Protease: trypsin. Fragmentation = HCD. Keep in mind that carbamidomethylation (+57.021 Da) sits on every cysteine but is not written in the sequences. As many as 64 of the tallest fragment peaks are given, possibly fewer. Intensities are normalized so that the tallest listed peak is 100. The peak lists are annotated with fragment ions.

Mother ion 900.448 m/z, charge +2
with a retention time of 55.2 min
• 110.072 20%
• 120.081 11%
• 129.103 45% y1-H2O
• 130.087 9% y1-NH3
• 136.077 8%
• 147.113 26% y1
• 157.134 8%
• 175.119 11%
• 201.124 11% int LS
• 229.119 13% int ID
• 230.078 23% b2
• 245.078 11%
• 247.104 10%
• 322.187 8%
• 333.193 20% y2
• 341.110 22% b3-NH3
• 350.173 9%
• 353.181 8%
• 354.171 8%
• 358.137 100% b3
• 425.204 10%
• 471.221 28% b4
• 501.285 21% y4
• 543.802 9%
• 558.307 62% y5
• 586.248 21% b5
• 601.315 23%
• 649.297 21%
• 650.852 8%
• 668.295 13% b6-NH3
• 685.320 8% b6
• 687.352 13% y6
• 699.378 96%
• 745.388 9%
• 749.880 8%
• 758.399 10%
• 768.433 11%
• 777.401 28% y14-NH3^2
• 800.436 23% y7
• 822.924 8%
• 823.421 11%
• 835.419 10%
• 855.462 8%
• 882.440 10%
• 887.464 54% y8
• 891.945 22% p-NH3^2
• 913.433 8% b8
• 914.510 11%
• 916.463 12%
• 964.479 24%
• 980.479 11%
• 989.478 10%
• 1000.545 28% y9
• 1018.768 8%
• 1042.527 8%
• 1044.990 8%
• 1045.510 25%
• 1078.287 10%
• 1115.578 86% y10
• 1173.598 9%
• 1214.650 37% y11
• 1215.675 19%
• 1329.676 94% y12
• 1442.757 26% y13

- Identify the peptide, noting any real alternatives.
  DNQIDVDLSLEGPAWK
Match confidence: 0.99

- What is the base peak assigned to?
  m/z 358.137 represents b3, namely the first 3 residues (DNQ), charge 1+.

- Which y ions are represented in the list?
  y1, y2, y4, y5, y6, y7, y8, y9, y10, y11, y12 and y13.

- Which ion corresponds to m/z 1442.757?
  Ion: y13. m/z: 1442.757. Corresponds to the last 13 residues (IDVDLSLEGPAWK), charge 1+.